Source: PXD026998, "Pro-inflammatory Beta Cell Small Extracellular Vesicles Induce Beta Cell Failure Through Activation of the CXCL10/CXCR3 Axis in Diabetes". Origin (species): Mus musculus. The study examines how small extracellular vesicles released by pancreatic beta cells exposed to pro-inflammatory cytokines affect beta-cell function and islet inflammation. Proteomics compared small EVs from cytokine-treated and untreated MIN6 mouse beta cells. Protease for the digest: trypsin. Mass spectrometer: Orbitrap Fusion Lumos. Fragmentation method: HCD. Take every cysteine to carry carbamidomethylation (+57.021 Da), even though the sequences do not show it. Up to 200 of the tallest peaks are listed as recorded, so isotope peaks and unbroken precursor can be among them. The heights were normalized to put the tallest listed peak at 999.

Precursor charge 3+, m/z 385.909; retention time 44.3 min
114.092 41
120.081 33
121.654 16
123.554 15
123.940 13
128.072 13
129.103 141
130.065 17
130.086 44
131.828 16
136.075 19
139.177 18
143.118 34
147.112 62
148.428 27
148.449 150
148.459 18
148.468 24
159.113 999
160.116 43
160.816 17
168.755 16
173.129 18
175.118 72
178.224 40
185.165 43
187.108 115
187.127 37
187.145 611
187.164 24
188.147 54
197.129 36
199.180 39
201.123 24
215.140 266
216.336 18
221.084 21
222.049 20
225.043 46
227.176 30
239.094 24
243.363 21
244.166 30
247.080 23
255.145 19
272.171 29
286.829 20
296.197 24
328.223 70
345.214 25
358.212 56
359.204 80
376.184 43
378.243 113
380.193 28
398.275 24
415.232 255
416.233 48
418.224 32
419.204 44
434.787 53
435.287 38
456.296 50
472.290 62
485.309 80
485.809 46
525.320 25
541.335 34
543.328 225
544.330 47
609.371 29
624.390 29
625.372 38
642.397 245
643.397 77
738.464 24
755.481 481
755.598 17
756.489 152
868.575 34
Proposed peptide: SVTLLVKGPNK (0.99)
Modifications: none
Elemental formula: C52H94N14O15
Explained intensity: 76%
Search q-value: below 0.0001
Measured neutral mass: 1154.705 Da
Order not fixed by the main ion series: S1-V2, P9-N10
Fragment ions: 147.11 -> y1 +K | 358.21 -> y3 +PN | 415.23 -> y4 +G | 543.33 -> y5 +K | 272.17 -> y5^2+ | 642.40 -> y6 +V | 755.48 -> y7 +L | 378.24 -> y7^2+ | 868.58 -> y8 +L | 434.79 -> y8^2+ | 485.31 -> y9^2+ +T | 187.11 -> b2 +SV | 129.10 -> y1-H2O | 130.09 -> y1-NH3 | 625.37 -> y6-NH3 | 738.46 -> y7-NH3 | 159.11 -> a2 | 173.13 -> int(VT-CO) | 187.15 -> int(TL-CO) | 197.13 -> int(TL-H2O) | 199.18 -> int(LL-CO) | 201.12 -> int(VT) | 215.14 -> int(TL) | 227.18 -> int(LL) | 328.22 -> int(TLL) | 398.28 -> int(LVKG) | 160.12 -> a2 isotope | 188.15 -> int(TL-CO) isotope | 416.23 -> y4 isotope | 435.29 -> y8^2+ isotope | 485.81 -> y9^2+ isotope | 544.33 -> y5 isotope | 643.40 -> y6 isotope | 756.49 -> y7 isotope